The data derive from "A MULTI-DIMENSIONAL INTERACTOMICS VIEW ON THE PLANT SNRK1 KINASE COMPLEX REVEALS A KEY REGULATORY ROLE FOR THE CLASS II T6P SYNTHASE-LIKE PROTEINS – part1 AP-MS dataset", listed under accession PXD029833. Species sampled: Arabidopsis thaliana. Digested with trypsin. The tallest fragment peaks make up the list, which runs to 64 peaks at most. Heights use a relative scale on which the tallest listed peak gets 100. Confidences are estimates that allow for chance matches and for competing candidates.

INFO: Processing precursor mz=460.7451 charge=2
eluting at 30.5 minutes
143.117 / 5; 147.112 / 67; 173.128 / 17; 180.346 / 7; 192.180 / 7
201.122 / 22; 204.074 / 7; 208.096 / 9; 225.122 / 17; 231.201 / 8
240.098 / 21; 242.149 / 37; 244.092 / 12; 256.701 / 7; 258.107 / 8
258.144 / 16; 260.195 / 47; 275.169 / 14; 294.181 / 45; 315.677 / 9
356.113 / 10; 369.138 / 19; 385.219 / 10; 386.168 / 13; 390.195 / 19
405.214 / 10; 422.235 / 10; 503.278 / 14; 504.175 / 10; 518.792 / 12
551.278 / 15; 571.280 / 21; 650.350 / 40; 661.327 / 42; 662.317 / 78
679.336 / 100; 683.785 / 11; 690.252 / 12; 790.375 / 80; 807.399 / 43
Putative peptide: LQQEQFK 99%
Mods: none
Chemical formula: C41H65N11O13
Calculated mass: 919.4763 Da
Bond coverage: 6 of 6
Neutral mass: 919.476 Da
Order not shown by the fragments: none
Ions assigned: 147.11 = y1+, 294.18 = y2+, 422.24 = y3+, 551.28 = y4+, 679.34 = y5+, 807.40 = y6+, 242.15 = b2+, 405.21 = y3-NH3+, 661.33 = y5-H2O+, 662.32 = y5-NH3+, 790.38 = y6-NH3+, 225.12 = b2-NH3+, 240.10 = internal-QE-H2O, 258.11 = internal-QE, 386.17 = internal-QQE